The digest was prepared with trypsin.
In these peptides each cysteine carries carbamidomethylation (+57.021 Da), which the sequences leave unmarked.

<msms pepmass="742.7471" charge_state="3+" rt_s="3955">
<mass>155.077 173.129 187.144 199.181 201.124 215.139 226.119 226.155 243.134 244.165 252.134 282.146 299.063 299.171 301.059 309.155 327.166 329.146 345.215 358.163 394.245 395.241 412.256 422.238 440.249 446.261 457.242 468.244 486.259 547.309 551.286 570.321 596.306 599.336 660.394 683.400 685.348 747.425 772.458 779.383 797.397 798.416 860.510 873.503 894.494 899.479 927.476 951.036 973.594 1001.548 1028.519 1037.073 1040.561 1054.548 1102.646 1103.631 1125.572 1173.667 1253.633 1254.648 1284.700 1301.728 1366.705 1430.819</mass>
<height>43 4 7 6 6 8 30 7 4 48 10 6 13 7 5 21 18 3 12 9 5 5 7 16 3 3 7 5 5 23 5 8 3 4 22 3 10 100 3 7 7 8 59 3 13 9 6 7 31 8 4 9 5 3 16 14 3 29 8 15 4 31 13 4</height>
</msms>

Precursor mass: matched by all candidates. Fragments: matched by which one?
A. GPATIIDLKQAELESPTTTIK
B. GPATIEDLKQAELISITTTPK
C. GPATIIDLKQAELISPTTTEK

Candidate B, GPATIEDLKQAELISITTTPK. The b and y ions that match come to 6 for A, 18 for B and 4 for C.

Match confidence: 99%
Fragment assignments: 173.129 is internal IS-CO, 187.144 is internal TI-CO, 201.124 is internal IS, 215.139 is internal TI, 226.119 is b(3), 226.155 is y(2)-H2O, 243.134 is internal IE, 244.165 is y(2), 299.171 is a(4), 309.155 is b(4)-H2O, 327.166 is b(4), 329.146 is internal QAE, 345.215 is y(3), 358.163 is internal IED, 412.256 is a(5), 422.238 is b(5)-H2O, 440.249 is b(5), 446.261 is y(4), 457.242 is internal KQAE, 486.259 is internal EDLK, 547.309 is y(5), 551.286 is b(6)-H2O, 660.394 is y(6), 747.425 is y(7), 779.383 is b(8)-H2O, 797.397 is b(8), 860.510 is y(8), 973.594 is y(9), 1040.561 is b(20)++, 1102.646 is y(10), 1173.667 is y(11), 1253.633 is b(12), 1284.700 is y(12)-NH3, 1301.728 is y(12), 1366.705 is b(13)